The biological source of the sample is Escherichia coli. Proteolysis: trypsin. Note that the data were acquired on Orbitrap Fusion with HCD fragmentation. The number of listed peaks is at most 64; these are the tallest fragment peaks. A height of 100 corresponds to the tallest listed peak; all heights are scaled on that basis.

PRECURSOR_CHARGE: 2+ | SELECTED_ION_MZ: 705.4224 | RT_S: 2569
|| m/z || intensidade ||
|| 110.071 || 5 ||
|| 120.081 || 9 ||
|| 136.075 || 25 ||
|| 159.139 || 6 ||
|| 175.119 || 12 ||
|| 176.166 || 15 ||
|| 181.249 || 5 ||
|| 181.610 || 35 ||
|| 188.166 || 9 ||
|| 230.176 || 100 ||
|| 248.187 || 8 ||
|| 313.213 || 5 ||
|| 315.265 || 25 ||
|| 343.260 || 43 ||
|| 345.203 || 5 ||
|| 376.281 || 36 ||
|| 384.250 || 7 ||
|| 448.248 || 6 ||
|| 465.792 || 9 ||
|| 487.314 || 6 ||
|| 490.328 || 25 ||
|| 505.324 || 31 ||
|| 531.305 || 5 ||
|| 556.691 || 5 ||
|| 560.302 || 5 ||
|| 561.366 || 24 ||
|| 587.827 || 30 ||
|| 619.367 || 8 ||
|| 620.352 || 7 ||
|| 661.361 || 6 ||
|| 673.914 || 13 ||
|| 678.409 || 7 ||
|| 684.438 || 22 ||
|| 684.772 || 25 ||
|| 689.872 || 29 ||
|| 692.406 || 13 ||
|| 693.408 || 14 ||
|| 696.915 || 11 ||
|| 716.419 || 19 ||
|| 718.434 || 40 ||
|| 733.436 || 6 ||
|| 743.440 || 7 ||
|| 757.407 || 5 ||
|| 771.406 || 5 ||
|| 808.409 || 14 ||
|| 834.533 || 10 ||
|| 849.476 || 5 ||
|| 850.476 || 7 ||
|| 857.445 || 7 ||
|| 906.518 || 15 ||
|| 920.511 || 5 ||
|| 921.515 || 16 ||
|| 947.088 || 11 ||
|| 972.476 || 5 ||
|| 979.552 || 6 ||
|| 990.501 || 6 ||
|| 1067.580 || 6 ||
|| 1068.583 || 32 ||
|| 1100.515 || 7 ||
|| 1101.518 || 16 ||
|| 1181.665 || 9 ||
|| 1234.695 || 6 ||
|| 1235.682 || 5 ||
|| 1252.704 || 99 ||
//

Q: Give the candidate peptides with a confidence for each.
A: (+229.16)-IFAMPGSTK(+229.16)
Probability correct: 99%

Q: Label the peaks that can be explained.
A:
- 120.081: imm F
- 315.265: a1
- 343.260: b1
- 376.281: y1
- 490.328: b2
- 561.366: b3
- 692.406: b4
- 696.915: prec-NH3²⁺
- 718.434: y5
- 849.476: y6
- 920.511: y7
- 1067.580: y8

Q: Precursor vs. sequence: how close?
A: The calculated m/z equals 705.4150; accordingly, the error equals +10.5 ppm.

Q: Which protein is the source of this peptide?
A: Molybdenum cofactor biosynthesis protein B (moaB, P0AF00), residues 133 to 141.

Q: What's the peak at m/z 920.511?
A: m/z 920.511 is due to y7, that is, the last 7 residues (AMPGSTK), charge 1+.